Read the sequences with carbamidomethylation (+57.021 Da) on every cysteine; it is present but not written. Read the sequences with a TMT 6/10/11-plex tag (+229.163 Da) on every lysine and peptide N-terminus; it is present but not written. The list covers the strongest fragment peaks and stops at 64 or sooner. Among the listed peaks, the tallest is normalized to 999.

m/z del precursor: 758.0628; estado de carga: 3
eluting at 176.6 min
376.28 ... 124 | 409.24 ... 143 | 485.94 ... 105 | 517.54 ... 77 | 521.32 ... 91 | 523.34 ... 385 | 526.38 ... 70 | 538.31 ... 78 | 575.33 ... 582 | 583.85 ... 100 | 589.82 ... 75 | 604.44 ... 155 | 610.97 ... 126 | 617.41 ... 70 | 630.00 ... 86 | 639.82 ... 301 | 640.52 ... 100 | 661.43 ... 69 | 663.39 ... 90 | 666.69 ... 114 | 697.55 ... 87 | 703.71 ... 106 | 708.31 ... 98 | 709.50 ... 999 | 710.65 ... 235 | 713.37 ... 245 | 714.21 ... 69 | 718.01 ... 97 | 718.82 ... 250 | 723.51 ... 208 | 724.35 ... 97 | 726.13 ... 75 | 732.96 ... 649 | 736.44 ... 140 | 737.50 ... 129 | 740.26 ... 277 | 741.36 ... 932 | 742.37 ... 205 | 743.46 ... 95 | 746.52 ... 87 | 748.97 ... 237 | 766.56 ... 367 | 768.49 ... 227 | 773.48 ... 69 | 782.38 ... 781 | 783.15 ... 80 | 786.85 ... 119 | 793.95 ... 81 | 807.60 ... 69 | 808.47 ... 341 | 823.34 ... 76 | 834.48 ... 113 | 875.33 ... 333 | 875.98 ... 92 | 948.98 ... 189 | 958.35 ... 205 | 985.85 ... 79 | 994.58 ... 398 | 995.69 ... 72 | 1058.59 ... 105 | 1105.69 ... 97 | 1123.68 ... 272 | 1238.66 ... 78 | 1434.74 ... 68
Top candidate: SEASHPPVDEWVWFK (0.99)
Modifications: only the fixed ones
Chemical formula: C102[13C]8H156N22[15N]2O28
Precursor error: -2.8 ppm
Matched intensity: 64%
Backbone bonds with an ion: 10 of 14
Source protein: Basigin (Bsg, P26453)
Protein positions: 244-258
Species: Rattus norvegicus
Observed mass: 2271.167 Da
Stretches of unproven order: S1-S4, P7-V8
Peaks accounted for:
376.28  y1
523.34  y2
575.33  b9 2+
604.44  b4
610.97  y7-H2O 2+
639.82  b10 2+
709.50  y3
710.65  y3 isotope
713.37  a5
718.01  y9 2+
732.96  b11 2+
741.36  b5
742.37  b5 isotope
766.56  y10 2+
773.48  b12-H2O 2+
782.38  b12 2+
808.47  y4
875.33  b13 2+
948.98  b14 2+
994.58  y5
995.69  y5 isotope
1105.69  y6-H2O
1123.68  y6
1238.66  y7
1434.74  y9

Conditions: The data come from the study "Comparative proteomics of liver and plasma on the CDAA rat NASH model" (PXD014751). Sample: Rattus norvegicus. Recorded for this sample: strain: Han Wistar (RjHan:WI); time: 12 weeks on diet; diet: CDAA and CSAA animals mixed in one TMT plex. Proteins were digested with trypsin. The spectra come from Orbitrap Fusion Lumos, and fragmentation was by CID. Low-resolution MS/MS; allow 0.5 m/z on fragment masses.